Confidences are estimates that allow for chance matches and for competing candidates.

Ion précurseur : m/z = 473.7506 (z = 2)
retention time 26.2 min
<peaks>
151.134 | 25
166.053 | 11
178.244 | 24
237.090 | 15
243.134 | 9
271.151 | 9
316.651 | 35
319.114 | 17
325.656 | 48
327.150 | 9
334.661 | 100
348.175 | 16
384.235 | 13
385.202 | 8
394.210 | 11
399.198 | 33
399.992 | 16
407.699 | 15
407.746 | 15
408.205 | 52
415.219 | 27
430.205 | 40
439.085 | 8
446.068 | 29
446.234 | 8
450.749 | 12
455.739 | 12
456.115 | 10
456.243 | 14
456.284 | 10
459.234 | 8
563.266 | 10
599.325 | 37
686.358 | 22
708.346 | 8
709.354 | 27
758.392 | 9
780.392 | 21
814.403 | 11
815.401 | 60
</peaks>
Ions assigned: 243.134 [y2-H2O], 271.151 [b2], 348.175 [y3], 384.235 [b3], 399.198 [b8-H2O++], 408.205 [b8++], 563.266 [y6], 599.325 [b6], 686.358 [b7], 815.401 [b8]
Sequence: NRISGASEL (99%)
Mods: none | Elemental formula: C38H67N13O15 | Theoretical neutral mass: 945.4880 Da | Share of listed intensity explained: 30% | Bond coverage: 5 of 8 | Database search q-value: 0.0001 | Protein's organism: Homo sapiens | Neutral mass: 945.487 Da | Order not shown by the fragments: N1-R2, S4-A6

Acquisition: Organism(s): Homo sapiens. Experimental condition: material: CD34-enriched hematopoietic progenitor cells from mobilized blood; clinical group: benign (no hematological malignancy); extract: HLA class I peptides (W6/32 immunoaffinity); method: nano-LC-MS/MS, Orbitrap Fusion Lumos, CID, positive. The experiment did not involve protease digestion of the sample. Peptide fragmentation: CID.